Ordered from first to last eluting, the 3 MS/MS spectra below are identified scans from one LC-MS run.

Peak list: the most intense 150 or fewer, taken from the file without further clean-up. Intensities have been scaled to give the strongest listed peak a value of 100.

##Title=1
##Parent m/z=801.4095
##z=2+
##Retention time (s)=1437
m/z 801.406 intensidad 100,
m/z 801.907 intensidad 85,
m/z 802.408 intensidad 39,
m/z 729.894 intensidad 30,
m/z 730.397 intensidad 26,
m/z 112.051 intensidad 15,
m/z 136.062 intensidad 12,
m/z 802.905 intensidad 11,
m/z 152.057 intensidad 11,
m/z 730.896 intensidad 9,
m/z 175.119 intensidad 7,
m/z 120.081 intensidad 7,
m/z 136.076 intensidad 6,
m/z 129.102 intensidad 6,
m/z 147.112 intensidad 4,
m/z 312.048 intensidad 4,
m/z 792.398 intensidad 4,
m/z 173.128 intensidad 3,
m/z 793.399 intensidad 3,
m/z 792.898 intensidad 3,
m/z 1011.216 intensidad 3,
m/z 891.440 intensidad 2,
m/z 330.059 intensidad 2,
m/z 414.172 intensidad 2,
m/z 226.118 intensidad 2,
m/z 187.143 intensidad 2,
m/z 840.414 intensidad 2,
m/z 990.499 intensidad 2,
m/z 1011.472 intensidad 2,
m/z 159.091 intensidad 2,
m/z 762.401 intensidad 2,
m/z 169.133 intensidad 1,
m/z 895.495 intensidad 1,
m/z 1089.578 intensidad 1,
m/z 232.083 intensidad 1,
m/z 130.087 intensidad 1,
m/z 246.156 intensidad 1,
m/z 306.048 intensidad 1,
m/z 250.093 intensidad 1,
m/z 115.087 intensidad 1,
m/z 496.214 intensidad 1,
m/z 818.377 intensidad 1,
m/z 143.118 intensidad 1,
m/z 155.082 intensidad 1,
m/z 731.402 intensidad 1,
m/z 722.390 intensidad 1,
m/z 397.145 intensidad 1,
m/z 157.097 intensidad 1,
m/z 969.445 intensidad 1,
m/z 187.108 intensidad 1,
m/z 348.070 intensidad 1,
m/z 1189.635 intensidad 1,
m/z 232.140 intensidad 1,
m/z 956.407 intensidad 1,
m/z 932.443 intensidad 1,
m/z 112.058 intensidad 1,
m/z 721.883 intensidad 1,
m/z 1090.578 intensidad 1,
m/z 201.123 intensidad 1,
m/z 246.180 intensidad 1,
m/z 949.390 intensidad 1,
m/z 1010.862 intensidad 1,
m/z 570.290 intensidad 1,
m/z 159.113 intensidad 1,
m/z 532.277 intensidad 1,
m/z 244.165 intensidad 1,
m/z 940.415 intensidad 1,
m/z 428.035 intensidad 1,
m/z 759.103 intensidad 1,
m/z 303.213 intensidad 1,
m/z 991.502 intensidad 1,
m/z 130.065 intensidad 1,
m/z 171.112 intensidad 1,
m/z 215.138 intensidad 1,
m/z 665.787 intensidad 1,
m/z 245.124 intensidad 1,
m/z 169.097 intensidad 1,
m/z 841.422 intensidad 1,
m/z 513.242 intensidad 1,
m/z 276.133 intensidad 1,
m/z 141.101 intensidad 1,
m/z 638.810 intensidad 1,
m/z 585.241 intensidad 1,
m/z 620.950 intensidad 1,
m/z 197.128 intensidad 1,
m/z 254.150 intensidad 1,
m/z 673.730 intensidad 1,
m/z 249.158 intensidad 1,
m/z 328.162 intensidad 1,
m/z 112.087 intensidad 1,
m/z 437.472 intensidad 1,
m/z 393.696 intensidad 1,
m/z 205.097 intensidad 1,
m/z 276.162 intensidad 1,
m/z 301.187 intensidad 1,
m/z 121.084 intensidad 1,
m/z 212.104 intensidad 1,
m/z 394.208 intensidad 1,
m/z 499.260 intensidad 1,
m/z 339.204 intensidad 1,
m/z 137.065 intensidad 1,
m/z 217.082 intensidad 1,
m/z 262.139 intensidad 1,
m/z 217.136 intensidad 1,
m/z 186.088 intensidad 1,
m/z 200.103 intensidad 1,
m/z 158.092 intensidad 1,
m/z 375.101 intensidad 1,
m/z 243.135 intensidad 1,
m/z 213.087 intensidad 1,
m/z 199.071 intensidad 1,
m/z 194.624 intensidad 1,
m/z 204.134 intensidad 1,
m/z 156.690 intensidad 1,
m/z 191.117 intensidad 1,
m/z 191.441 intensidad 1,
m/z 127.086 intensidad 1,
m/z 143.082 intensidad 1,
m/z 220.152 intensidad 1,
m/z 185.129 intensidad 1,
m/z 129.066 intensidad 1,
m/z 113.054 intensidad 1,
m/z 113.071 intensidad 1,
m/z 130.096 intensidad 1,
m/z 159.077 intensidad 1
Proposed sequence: (+27.99)-DNRVVVEGVNMVSR (0.90)
PTMs: formylation on the N-terminus; Molecular formula: C65H112N22O23S; Backbone bonds with an ion: 7 of 13; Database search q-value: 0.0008; Order not fixed by the main ion series: N2-R3, G8-S13
What each peak is: imm. R-NH3 (112.087); y1-NH3 (158.092); y1 (175.119); y2-NH3 (245.124); b3-NH3 (397.145); b3 (414.172); b4-NH3 (496.214); b4 (513.242); y13²⁺ (729.894); y13²⁺ 13C (730.397); y13²⁺ 13C2 (730.896); y13²⁺ 13C3 (731.402); y7 (762.401); precursor-H2O²⁺ (792.398); precursor-H2O²⁺ 13C (792.898); precursor-H2O²⁺ 13C2 (793.399); precursor²⁺ (801.406); precursor²⁺ 13C (801.907); precursor²⁺ 13C2 (802.408); precursor²⁺ 13C3 (802.905); b7 (840.414); b7 13C (841.422); y8 (891.440); y9 (990.499); y9 13C (991.502); y10 (1089.578); y10 13C (1090.578)

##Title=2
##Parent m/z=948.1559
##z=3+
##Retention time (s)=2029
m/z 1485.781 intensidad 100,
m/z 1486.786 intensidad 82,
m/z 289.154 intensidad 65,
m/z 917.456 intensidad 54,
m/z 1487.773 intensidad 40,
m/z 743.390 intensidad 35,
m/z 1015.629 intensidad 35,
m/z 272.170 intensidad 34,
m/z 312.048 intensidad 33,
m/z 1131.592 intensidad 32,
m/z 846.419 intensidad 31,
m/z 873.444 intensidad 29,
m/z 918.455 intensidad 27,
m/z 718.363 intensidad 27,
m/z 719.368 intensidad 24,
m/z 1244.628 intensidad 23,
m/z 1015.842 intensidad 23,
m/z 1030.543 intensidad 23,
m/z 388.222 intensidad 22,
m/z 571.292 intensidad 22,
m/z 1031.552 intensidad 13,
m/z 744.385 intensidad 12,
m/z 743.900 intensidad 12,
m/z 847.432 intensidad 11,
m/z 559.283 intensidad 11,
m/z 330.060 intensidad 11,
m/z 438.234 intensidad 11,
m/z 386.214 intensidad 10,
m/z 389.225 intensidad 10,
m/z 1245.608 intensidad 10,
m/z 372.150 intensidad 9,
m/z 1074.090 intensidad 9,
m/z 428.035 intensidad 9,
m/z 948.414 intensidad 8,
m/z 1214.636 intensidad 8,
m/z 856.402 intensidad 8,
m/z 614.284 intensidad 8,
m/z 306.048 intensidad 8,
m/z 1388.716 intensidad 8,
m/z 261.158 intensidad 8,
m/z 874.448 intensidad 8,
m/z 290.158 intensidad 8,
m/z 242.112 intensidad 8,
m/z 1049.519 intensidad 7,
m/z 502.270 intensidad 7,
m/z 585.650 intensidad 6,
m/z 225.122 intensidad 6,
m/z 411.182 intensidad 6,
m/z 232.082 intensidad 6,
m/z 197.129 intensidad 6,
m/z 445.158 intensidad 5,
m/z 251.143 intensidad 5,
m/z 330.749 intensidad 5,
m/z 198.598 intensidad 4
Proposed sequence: (+27.99)-FIVNGSNINQEIPGSLTLAQFNANPR (0.90)
PTMs: formylation on the N-terminus; Molecular formula: C125H196N36O40; Backbone bonds with an ion: 15 of 25; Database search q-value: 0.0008; Order not fixed by the main ion series: F1-I2, S6-I8, N9-I12, G14-L16, N22-A23, P25-R26
What each peak is: int PGS (242.112); a2 (261.158); y2 (272.170); b2 (289.154); b2 13C (290.158); int NQE (372.150); y3 (386.214); b3 (388.222); b3 13C (389.225); b4 (502.270); b5 (559.283); y5 (571.292); y6 (718.363); y6 13C (719.368); y14²⁺ (743.390); y7 (846.419); b8 (873.444); b8 13C (874.448); y8 (917.456); y8 13C (918.455); y9 (1030.543); y9 13C (1031.552); y10 (1131.592); y13 (1388.716); y14 (1485.781); y14 13C (1486.786)

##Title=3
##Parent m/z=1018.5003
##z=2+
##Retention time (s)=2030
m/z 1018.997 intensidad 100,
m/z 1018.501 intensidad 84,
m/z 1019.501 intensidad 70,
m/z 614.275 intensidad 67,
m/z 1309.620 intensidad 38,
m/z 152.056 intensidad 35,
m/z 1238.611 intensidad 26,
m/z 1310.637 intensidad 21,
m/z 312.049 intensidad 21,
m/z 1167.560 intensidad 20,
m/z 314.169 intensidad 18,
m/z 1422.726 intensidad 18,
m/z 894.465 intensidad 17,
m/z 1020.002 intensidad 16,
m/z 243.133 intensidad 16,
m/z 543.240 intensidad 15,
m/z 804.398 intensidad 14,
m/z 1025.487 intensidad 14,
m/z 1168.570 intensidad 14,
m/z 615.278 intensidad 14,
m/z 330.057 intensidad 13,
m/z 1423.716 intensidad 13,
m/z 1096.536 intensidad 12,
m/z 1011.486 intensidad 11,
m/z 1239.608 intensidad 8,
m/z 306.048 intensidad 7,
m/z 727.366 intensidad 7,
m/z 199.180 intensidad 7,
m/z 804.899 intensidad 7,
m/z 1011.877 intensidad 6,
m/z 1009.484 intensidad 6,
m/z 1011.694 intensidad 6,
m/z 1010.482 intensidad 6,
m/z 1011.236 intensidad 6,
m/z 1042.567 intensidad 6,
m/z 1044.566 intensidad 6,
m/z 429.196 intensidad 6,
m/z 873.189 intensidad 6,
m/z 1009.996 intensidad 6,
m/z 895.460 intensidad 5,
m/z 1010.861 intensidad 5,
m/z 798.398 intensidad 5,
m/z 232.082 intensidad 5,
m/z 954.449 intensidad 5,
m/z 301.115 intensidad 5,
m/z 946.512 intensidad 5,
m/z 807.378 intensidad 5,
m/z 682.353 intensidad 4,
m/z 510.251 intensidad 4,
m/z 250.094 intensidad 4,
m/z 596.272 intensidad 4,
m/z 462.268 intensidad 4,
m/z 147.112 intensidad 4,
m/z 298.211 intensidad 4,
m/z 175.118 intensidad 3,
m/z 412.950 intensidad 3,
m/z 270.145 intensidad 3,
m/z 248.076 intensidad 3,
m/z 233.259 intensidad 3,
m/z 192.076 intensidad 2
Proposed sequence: (+27.99)-TLADNAIAAASDLRDSFEK (0.90)
PTMs: formylation on the N-terminus; Molecular formula: C86H138N24O33; Backbone bonds with an ion: 14 of 18; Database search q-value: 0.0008; Order not fixed by the main ion series: T1-L2, L13-D15, F17-E18
What each peak is: y1 (147.112); b2 (243.133); int ADN (301.115); b3 (314.169); b4 (429.196); y4 (510.251); b5 (543.240); b6-H2O (596.272); b6 (614.275); b6 13C (615.278); b7 (727.366); b8 (798.398); y15²⁺ (804.398); y15²⁺ 13C (804.899); b16²⁺ (807.378); y7 (894.465); y7 13C (895.460); y8 (1009.484); y8 13C (1010.482); precursor²⁺ (1018.501); precursor²⁺ 13C (1018.997); precursor²⁺ 13C2 (1019.501); precursor²⁺ 13C3 (1020.002); y9 (1096.536); y10 (1167.560); y10 13C (1168.570); y11 (1238.611); y11 13C (1239.608); y12 (1309.620); y13 (1422.726)

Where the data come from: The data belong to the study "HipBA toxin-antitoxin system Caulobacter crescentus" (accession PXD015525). The sample was taken from Caulobacter vibrioides NA1000. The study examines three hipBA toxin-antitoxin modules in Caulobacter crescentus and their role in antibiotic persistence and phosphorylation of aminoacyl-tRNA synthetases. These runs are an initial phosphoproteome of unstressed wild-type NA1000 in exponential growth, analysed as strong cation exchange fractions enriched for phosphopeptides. Recorded for this sample: strain: NA1000; material: cells; genotype: wild type; time: exponential phase; medium: PYE; extract: SCX fraction, IMAC phosphopeptide enrichment. Protein cleavage by trypsin. Instrument: Q Exactive, HCD.